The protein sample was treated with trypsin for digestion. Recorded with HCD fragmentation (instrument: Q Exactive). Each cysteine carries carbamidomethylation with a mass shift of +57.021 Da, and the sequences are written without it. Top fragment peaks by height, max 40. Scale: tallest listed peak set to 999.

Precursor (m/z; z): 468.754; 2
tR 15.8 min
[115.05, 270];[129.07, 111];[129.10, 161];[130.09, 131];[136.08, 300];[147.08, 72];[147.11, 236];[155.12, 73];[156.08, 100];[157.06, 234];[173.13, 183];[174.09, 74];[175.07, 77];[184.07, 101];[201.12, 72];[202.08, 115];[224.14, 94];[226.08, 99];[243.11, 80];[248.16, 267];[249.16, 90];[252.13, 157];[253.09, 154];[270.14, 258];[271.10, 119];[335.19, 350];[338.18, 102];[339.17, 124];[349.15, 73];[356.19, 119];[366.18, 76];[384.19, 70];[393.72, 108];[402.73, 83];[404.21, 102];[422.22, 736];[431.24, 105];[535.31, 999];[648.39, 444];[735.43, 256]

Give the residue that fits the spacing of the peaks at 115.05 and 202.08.
The observed gap, 87.03, agrees with the residue mass of serine (S), 87.03.

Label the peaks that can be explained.
147.11 y1+
248.16 y2+
335.19 y3+
422.22 y4+
535.31 y5+
648.39 y6+
735.43 y7+
115.05 b2+
202.08 b3+
129.10 y1-H2O+
130.09 y1-NH3+
404.21 y4-H2O+
402.73 y8-H2O++
431.24 y9-H2O++
184.07 b3-H2O+
271.10 b4-H2O+
384.19 b5-H2O+
174.09 a3+
147.08 internal SS-CO
157.06 internal SS-H2O
173.13 internal SL-CO
175.07 internal SS
201.12 internal SL

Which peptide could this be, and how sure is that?
GGSSLLSSTK (prob. 99%)